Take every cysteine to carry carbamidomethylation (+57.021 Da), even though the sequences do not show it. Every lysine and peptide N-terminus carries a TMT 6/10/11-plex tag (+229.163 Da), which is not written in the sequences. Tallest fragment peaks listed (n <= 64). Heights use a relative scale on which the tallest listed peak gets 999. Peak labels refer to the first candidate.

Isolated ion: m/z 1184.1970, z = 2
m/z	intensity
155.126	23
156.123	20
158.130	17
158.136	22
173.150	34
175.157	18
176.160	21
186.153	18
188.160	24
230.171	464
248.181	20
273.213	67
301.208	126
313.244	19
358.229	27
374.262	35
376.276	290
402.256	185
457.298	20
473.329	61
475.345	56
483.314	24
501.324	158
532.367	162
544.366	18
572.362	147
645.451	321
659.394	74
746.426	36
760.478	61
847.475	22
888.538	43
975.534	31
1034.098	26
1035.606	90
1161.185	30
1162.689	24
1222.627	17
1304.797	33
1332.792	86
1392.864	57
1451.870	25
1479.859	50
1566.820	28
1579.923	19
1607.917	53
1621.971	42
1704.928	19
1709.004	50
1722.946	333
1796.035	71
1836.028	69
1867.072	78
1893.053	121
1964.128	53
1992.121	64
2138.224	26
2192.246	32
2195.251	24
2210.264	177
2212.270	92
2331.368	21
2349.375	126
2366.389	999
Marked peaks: y1 at 376.276, y2 at 475.345, y3 at 532.367, y4 at 645.451, y5 at 760.478, y6 at 888.538, y7 at 1035.606, y8 at 1392.864, y10 at 1621.971, y11 at 1709.004, y12 at 1796.035, y13 at 1867.072, y15++ at 1034.098, b1 at 301.208, b2 at 402.256, b3 at 501.324, b4 at 572.362, b5 at 659.394, b6 at 746.426, b7 at 847.475, b8 at 975.534, b9 at 1332.792, b10 at 1479.859, b11 at 1607.917, b12 at 1722.946, b13 at 1836.028, b14 at 1893.053, b15 at 1992.121, b3-H2O at 483.314, b12-H2O at 1704.928, a1 at 273.213, a2 at 374.262, a3 at 473.329, a4 at 544.366, a9 at 1304.797, a10 at 1451.870, a11 at 1579.923, a15 at 1964.128, intact tag at 230.171
Candidate: ATVASSTQKFQDLGVK (99%)
PTMs: only the fixed ones | Formula: C97[13C]12H182N23[15N]3O31 | Calculated monoisotopic mass: 2366.3778 Da | Mass error: +0.7 ppm | Share of listed intensity explained: 66% | Cleavages seen: 15 of 15 | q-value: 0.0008 | Protein: Septin-9 (SEPTIN9, Q9UHD8) | Position in protein: 54-69 | Neutral mass: 2366.379 Da | Stretches of unproven order: none

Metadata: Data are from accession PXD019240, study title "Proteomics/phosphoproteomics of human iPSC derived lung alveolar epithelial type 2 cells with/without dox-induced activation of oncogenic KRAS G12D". Sample origin: Homo sapiens. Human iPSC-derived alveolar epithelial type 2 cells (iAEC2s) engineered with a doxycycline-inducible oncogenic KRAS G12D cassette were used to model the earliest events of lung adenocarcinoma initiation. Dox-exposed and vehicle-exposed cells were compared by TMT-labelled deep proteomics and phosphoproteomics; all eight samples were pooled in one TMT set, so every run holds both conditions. Conditions of this sample: strain: iPSC line with NKX2-1 GFP and SFTPC tdTomato reporters; material: iPSC-derived alveolar epithelial type 2 cells; genotype: doxycycline-inducible KRAS G12D in AAVS1; extract: whole proteome; tmt mix: doxycycline vs vehicle. Digested with trypsin. Instrument for these spectra: Q Exactive HF-X. Multiply charged fragments may be listed at their singly charged m/z, since the data were charge-deconvoluted.